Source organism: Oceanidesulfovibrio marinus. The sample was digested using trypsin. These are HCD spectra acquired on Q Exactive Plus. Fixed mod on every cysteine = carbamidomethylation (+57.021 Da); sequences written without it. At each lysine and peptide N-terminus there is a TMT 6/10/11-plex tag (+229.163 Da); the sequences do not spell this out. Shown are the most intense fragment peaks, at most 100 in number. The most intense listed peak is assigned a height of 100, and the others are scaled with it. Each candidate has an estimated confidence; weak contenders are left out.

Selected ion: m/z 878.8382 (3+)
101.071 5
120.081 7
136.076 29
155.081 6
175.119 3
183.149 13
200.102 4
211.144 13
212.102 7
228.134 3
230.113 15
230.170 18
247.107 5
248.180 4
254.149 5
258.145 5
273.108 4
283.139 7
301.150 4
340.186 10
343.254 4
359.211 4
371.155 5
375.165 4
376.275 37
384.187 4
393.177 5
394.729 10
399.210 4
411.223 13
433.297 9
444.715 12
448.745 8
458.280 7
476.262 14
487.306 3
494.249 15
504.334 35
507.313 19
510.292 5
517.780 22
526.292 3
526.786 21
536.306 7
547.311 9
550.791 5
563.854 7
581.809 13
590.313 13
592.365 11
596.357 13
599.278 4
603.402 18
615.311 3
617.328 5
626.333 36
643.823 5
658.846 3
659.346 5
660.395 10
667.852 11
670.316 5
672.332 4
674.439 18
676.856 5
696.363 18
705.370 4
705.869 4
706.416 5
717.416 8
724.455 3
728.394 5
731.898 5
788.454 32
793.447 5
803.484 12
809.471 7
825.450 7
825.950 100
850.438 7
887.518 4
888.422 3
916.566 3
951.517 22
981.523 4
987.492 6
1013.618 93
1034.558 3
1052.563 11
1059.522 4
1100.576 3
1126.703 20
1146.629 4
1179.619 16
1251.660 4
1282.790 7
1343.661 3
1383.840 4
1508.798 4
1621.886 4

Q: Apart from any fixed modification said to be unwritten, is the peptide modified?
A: Yes, report oxidation on M1.

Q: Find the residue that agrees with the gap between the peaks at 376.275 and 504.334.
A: Between the peaks lies a gap of 128.059, matching glutamine (Q), for which the residue mass is 128.059.

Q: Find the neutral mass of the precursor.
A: Subtract 1.00728 from the m/z and multiply the result by 3: 2633.493 Da.

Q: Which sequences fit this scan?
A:
#1 M[Oxidation]VALGAYTQATGVLPLEAVQK, probability 0.99

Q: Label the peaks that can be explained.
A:
y1	376.275
y2	504.334
y3	603.402
y4	674.439
y5	803.484
y6	916.566
y7	1013.618
y7^2+	507.313
y8	1126.703
y8^2+	563.854
y10	1282.790
y11	1383.840
b3	547.311
b4	660.395
b5	717.416
b6	788.454
b7	951.517
b8	1052.563
b10	1251.660
b13	1508.798
b14	1621.886
y2-NH3	487.306
b6-CH4SO	724.455
b7-CH4SO	887.518
b8-H2O	1034.558
internal-ATG-H2O	212.102
internal-ATG	230.113
internal-TGV	258.145
internal-TQA-H2O	283.139
internal-TQA	301.150
internal-PLE	340.186
internal-YTQ-H2O	375.165
internal-YTQ	393.177
internal-PLEA	411.223
internal-PLEAV	510.292
Q immonium	101.071
Y immonium	136.076
tag ion	230.170

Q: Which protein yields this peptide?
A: 2-oxoacid:ferredoxin oxidoreductase subunit gamma (DQK91_04195, A0A6P1ZJW5), residues 132 to 152.

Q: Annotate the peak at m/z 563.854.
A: m/z 563.854 represents y8^2+, namely the last 8 residues (LPLEAVQK), charge 2+.

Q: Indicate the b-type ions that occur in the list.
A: b3, b4, b5, b6, b7, b8, b10, b13 and b14.

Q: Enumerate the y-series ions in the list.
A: y1, y2, y3, y4, y5, y6, y7, y8, y10 and y11.